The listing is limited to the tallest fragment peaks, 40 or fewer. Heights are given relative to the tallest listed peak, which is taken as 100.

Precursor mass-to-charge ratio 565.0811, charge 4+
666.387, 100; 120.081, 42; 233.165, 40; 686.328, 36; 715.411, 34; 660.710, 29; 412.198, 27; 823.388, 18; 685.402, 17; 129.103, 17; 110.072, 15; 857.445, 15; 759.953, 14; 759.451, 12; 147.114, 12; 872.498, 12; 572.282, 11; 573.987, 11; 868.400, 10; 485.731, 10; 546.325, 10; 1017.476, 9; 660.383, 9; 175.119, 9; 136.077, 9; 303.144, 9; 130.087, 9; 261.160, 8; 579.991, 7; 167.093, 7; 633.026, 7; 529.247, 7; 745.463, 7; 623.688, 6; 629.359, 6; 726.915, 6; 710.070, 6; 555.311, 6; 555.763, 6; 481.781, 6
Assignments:
mz,ion
147.114,y1 +K
546.325,y5
872.498,y16++
666.387,y18+++ +PR
715.411,y19+++ +F
261.160,b2 +IF
660.383,b12++
759.451,b14++ +VV
633.026,b17+++ +H[Carbamidomethyl]GQ
129.103,y1-H2O
130.087,y1-NH3
233.165,a2
110.072,imm(H)
120.081,imm(F)
759.953,b14++ 13C
Candidate: IFPRPTSGPLRPVVH[Carbamidomethyl]GQTLK
Certainty: 40%
Observed mass: 2256.295 Da

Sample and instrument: The sample was prepared from Arabidopsis thaliana. Digestion of the proteins employed trypsin. The mass spectrometer used was Orbitrap Fusion Lumos, with HCD as the fragmentation method.